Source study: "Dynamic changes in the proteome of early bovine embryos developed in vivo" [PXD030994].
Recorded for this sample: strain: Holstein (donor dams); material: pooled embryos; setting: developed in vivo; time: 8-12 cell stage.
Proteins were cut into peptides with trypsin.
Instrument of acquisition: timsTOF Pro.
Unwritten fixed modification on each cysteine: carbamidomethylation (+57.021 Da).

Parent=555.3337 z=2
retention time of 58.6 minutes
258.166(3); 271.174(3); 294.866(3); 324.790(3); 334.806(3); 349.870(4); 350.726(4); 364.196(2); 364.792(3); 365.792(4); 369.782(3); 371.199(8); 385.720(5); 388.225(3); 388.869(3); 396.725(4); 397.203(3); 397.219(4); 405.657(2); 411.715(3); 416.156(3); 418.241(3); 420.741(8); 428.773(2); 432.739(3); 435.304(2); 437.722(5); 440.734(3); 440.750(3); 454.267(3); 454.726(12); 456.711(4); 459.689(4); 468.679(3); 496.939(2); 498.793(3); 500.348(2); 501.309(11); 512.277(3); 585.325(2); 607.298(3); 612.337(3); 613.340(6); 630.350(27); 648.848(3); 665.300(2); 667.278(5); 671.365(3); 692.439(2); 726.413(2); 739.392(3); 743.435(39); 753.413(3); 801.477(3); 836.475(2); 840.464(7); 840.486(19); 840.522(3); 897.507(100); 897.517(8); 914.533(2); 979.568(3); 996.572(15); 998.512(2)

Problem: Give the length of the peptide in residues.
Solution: 10 residues.

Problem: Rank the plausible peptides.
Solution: IVGPLEINVR
Match probability: 0.99

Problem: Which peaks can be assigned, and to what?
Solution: 743.435 y6 | 630.350 y5 | 840.486 y7 | 996.572 y9 | 501.309 y4 | 371.199 y3-17 | 420.741 y7^2 | 897.517 y8 | 612.337 y5-18 | 397.203 internal GPLE | 440.750 y8-17^2 | 498.793 y9^2 | 388.225 y3 | 836.475 b8 | 726.413 y6-17

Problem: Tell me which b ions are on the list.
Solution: b8.

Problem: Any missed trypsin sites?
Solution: None were missed.